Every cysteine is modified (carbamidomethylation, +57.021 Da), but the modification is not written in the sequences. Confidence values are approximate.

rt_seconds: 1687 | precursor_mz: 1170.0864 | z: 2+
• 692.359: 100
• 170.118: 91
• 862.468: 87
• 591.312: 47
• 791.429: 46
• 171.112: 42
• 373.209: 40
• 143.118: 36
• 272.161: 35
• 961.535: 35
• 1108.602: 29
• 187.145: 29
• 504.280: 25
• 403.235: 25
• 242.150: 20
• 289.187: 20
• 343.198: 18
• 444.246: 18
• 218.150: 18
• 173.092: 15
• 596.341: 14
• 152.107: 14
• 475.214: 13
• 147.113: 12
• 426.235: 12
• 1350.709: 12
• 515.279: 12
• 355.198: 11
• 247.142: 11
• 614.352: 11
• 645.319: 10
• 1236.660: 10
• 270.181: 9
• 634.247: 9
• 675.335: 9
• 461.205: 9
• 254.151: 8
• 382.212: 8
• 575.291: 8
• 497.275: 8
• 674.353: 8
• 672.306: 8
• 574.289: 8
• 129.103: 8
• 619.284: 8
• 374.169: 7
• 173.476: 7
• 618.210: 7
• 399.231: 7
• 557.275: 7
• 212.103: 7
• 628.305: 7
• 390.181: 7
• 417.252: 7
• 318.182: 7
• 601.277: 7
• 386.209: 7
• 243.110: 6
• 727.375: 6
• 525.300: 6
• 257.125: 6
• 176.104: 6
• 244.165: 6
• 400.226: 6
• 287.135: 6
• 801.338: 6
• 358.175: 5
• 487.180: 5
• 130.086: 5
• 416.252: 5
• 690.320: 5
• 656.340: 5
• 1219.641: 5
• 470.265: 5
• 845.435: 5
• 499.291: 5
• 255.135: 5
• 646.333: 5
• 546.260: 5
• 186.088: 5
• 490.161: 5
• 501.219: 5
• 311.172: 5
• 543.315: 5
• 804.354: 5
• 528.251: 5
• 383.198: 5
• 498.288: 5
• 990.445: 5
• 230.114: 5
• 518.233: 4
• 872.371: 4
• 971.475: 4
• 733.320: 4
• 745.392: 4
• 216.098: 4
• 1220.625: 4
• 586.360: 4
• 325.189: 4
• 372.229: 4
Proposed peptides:
#1 AVATGK(hib)MDENQFVAVTSTNAAK	90%
Formula: C99H163N27O36S
Monoisotopic mass: 2338.1475 Da
Mass error: +4.6 ppm
Explained intensity: 68%
Measured neutral mass: 2338.158 Da
Peak identities: y(1)-H2O = 129.103; y(1)-NH3 = 130.086; a(2) = 143.118; y(1) = 147.113; b(2) = 171.112; int(AT) = 173.092; int(NA) = 186.088; int(ATG-H2O) = 212.103; int(TN) = 216.098; y(2) = 218.150; int(ATG) = 230.114; b(3) = 242.150; int(NQ) = 243.110; int(NAA) = 257.125; int(VAV) = 270.181; y(3)-NH3 = 272.161; int(TNA) = 287.135; y(3) = 289.187; int(FVA) = 318.182; b(4)-H2O = 325.189; b(4) = 343.198; int(TGK(hib)-H2O) = 355.198; int(TNAA) = 358.175; int(TGK(hib)) = 373.209; int(STNA) = 374.169; b(5)-H2O = 382.212; int(NQF) = 390.181; y(4) = 403.235; int(FVAV) = 417.252; int(ATGK(hib)) = 444.246; int(K(hib)MD) = 461.205; int(DENQ) = 487.180; int(MDEN) = 490.161; y(5) = 504.280; int(GK(hib)MD) = 518.233; y(6)-NH3 = 574.289; a(6) = 586.360; y(6) = 591.312; b(6)-H2O = 596.341; b(6) = 614.352; y(7)-H2O = 674.353; y(7)-NH3 = 675.335; y(7) = 692.359; b(7) = 745.392; y(8) = 791.429; y(9)-NH3 = 845.435; y(9) = 862.468; y(10) = 961.535; y(11) = 1108.602; y(12)-NH3 = 1219.641; y(12) = 1236.660; y(13) = 1350.709

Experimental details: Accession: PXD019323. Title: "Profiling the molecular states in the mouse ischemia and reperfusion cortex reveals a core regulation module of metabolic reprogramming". The sample was taken from Mus musculus. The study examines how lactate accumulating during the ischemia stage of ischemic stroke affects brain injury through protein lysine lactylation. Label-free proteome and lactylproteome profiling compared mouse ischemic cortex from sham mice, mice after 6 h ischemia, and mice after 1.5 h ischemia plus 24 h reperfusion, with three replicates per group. Proteolysis: trypsin. Tandem mass spectra were obtained on Q Exactive Plus by means of HCD fragmentation.